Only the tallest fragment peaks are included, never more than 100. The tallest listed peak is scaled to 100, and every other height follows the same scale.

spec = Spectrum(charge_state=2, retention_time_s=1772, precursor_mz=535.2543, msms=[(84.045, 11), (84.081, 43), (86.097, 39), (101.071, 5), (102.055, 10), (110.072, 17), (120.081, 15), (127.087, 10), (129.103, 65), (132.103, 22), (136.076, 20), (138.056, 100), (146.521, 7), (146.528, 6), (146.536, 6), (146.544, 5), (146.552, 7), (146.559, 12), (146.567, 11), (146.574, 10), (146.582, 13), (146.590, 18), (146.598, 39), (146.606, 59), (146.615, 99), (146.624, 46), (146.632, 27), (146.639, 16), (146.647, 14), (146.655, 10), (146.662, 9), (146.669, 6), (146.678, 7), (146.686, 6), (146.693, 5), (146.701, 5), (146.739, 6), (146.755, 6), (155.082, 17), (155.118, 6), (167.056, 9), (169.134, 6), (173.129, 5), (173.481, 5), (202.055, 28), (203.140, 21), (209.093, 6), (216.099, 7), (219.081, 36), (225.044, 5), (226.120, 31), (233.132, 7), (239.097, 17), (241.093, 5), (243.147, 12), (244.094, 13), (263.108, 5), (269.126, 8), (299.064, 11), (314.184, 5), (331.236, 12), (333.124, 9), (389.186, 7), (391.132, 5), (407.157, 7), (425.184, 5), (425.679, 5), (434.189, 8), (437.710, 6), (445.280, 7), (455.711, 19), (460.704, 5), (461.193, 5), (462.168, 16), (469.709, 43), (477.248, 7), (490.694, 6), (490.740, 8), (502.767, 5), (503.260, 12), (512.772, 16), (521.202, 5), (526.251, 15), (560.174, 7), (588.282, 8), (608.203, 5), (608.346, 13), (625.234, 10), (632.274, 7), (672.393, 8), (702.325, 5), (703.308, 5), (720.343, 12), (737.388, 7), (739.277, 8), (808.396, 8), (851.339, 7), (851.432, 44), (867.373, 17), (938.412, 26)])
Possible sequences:
1. AM(ox)NEYNKAL - 99%
Modified residues: oxidation on M2
Explained intensity: 35%
Backbone bonds with an ion: 7 of 8
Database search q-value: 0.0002
Protein match: Tetratricopeptide repeat protein 14 (TTC14, Q96N46)
Residues: 326-334
Organism: Homo sapiens
Observed mass: 1068.494 Da
Order not shown by the fragments: A1-M2
Peak identities:
84.045	imm(E-H2O)
84.081	imm(K-NH3)
86.097	imm(L/I)
102.055	imm(E)
132.103	y1
136.076	imm(Y)
155.082	b2-CH4SO
203.140	y2
219.081	b2
269.126	b3-CH4SO
314.184	internal NKA
331.236	y3
333.124	b3
391.132	internal M(ox)NE
407.157	internal NEY
425.184	b7-H2O^2
425.679	b7-NH3^2
434.189	b7^2
445.280	y4
460.704	b8-H2O^2
461.193	b8-NH3^2
462.168	b4
469.709	b8^2
477.248	internal YNKA
503.260	prec-CH4SO^2
521.202	internal NEYN
526.251	prec-H2O^2
608.203	b5-NH3
608.346	y5
625.234	b5
737.388	y6
739.277	b6
851.432	y7
867.373	b7
938.412	b8

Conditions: Source species: Homo sapiens. The sample: run type: fraction series; strain: SK-N-MC expressing HLA-A*02:01; material: cells; health: Ewing sarcoma; treatment: interferon gamma; dose: 100 IU/mL; time: 24 h; extract: HLA class I peptides (bb7.2 immunoprecipitation); fraction: 3. Take into account that no protease digestion was applied to these peptides. Fragmentation by HCD; spectra measured on Orbitrap Fusion.